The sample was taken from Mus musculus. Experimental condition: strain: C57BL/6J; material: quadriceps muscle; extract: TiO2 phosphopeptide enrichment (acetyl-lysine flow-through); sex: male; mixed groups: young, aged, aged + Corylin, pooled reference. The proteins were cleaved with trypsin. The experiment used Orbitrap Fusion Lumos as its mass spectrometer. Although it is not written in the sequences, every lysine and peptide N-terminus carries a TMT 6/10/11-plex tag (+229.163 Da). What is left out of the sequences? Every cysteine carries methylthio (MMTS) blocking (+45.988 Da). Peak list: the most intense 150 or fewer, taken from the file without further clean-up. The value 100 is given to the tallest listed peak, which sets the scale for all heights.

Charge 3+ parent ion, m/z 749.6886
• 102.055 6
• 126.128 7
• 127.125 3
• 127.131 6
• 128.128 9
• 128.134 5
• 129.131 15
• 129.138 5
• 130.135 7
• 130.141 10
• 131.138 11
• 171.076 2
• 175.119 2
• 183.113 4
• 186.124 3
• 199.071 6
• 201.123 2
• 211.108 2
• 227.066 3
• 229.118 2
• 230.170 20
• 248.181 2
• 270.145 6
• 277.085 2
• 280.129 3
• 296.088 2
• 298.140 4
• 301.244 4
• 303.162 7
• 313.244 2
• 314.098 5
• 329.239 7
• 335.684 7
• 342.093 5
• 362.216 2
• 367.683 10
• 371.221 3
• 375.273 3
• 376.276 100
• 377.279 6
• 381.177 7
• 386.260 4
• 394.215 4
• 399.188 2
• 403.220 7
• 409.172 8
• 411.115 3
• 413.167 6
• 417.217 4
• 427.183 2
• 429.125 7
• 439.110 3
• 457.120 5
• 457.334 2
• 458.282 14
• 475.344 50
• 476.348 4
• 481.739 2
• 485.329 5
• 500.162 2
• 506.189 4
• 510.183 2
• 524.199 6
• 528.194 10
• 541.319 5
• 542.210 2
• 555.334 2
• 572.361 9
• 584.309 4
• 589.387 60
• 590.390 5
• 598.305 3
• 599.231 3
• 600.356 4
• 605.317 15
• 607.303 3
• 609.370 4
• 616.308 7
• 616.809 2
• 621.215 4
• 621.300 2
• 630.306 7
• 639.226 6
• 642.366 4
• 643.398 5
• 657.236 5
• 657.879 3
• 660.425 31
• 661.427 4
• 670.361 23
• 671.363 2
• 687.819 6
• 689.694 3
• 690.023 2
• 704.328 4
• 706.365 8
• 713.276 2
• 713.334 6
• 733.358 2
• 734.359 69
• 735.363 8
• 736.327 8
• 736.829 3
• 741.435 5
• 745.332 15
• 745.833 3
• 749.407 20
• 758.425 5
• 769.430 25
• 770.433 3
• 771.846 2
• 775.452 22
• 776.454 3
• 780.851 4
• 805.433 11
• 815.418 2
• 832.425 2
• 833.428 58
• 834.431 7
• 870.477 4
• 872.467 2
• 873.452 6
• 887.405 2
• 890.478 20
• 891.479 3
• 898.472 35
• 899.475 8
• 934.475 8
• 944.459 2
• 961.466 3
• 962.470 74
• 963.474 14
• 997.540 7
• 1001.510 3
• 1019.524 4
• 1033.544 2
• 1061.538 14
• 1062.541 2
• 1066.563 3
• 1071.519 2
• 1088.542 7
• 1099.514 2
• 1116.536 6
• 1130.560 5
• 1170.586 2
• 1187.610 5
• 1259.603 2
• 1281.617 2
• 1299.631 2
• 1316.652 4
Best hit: VEM[+15.9949]EVEVS[+79.9663]EDDANVK
Estimated confidence: secure, 99%
PTMs: oxidation on M3 and phosphorylation on S8
Theoretical neutral mass: 2246.0431 Da
Cleavages seen: 14 of 14
Protein: Myosin-binding protein C, slow-type (Mybpc1, A0A571BEN1)
Stretches of unproven order: none
Peak assignments: E immonium (102.06), reporter ion (126.13), reporter ion (127.13), reporter ion (127.13), reporter ion (128.13), reporter ion (128.13), reporter ion (129.13), reporter ion (129.14), reporter ion (130.14), reporter ion (130.14), reporter ion (131.14), EV-CO internal (201.12), EV-H2O internal (211.11), EV internal (229.12), cleaved tag (230.17), EM[+15.9949] internal (277.09), a1 (301.24), b1 (329.24), y1 (376.28), y1 M+1 (377.28), y2-H2O (457.33), b2 (458.28), y2 (475.34), y2 M+1 (476.35), b3-CH4SO (541.32), y3-NH3 (572.36), y3 (589.39), y3 M+1 (590.39), b3 (605.32), y4-NH3 (643.40), y4 (660.43), y4 M+1 (661.43), b4-CH4SO (670.36), b4-CH4SO M+1 (671.36), a4 (706.37), b4 (734.36), b4 M+1 (735.36), y5-NH3 (758.43), b5-CH4SO (769.43), b5-CH4SO M+1 (770.43), y5 (775.45), y5 M+1 (776.45), a5 (805.43), b5-H2O (815.42), b5 (833.43), b5 M+1 (834.43), y6-H2O (872.47), y6-NH3 (873.45), y6 (890.48), y6 M+1 (891.48), b6-CH4SO (898.47), b6-CH4SO M+1 (899.48), a6 (934.48), b6-H2O (944.46), b6 (962.47), b6 M+1 (963.47), b7-CH4SO (997.54), y7-H2O (1001.51), y7 (1019.52), a7 (1033.54), b7 (1061.54), b7 M+1 (1062.54), y8-H3PO4 (1088.54), b8-H3PO4 (1130.56), y9-H3PO4 (1187.61), b9-H3PO4 (1259.60), y10-H3PO4 (1316.65)